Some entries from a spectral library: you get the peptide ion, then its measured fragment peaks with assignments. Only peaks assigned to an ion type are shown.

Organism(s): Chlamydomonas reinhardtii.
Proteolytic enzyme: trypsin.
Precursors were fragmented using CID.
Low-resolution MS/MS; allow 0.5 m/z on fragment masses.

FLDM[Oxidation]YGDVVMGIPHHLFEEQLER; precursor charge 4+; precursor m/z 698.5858
  532.45 7 (y8++)
  579.62 22 (y14+++)
  612.72 16 (y15+++)
  622.81 6 (b11++)
  686.28 5 (b5+)
  717.90 34 (y11++)
  774.69 11 (y12++)
  792.49 16 (b20+++)
  802.99 49 (y13++)
  844.84 60 (y21+++)
  858.40 12 (b7+)
  859.39 5 (b7+ isotope)
  868.72 100 (y14++)
  918.20 26 (y15++)
  939.48 5 (b8-H2O+)
  950.51 4 (y7+)
  957.44 27 (b8+)
  958.41 14 (b8+ isotope)
  1056.48 21 (b9+)
  1057.48 11 (b9+ isotope)
  1244.55 9 (b11+)
  1245.54 5 (b11+ isotope)
How sure: firm